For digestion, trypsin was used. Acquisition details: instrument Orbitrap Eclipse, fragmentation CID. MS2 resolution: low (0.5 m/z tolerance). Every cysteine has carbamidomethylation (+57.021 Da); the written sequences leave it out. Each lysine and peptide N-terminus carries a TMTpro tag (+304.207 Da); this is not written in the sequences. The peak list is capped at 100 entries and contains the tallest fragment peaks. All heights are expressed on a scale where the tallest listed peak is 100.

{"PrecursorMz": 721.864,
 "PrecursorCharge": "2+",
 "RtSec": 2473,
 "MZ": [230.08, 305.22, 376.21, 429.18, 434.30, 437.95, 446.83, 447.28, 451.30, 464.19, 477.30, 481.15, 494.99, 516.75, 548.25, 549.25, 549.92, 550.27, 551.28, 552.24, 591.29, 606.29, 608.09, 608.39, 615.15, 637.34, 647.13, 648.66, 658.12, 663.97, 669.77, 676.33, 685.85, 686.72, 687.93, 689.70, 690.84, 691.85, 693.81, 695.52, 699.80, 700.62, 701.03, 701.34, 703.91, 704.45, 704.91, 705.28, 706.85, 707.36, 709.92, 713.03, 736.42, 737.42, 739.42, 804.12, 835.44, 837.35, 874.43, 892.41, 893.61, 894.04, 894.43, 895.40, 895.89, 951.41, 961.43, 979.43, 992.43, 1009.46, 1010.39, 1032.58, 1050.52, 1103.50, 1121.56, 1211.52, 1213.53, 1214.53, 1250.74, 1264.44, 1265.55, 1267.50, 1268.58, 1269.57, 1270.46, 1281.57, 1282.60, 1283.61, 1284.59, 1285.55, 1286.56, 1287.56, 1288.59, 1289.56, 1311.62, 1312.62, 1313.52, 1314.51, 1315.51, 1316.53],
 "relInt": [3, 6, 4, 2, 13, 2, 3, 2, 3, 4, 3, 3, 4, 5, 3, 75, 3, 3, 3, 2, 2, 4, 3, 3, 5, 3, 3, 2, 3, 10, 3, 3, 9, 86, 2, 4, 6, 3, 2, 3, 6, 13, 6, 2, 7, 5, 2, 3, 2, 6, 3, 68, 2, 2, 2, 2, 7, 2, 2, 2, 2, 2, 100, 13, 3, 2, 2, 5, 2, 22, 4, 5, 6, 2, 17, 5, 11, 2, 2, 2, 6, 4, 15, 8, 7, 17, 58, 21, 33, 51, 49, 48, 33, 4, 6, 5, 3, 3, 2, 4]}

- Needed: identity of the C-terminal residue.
  Arginine (R).

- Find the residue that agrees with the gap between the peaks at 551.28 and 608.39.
  The two peaks differ by 57.11; this matches glycine (G), residue mass 57.02.

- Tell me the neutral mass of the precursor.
  Neutral mass: 1441.713 Da; formula: (m/z − 1.00728) × 2.

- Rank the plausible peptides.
  EDGTQGSAAFR
Estimated probability: 0.99

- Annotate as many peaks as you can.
  464.19: y4, 551.28: y5, 608.39: y6, 736.42: y7, 837.35: y8, 894.43: y9, 1009.46: y10, 434.30: b1, 549.25: b2, 606.29: b3, 707.36: b4, 835.44: b5, 892.41: b6, 979.43: b7, 1050.52: b8, 1121.56: b9, 1268.58: b10, 376.21: y3-NH3, 447.28: y4-NH3, 591.29: y6-NH3, 992.43: y10-NH3, 874.43: b6-H2O, 961.43: b7-H2O, 1032.58: b8-H2O, 1103.50: b9-H2O, 713.03: precursor-H2O²⁺, 895.40: y9 M+1, 1010.39: y10 M+1, 1269.57: b10 M+1

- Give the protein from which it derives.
  PAS domain-containing protein (KY5_6797, A0A291QK52), residues 155 to 165.

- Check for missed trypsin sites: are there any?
  No, none.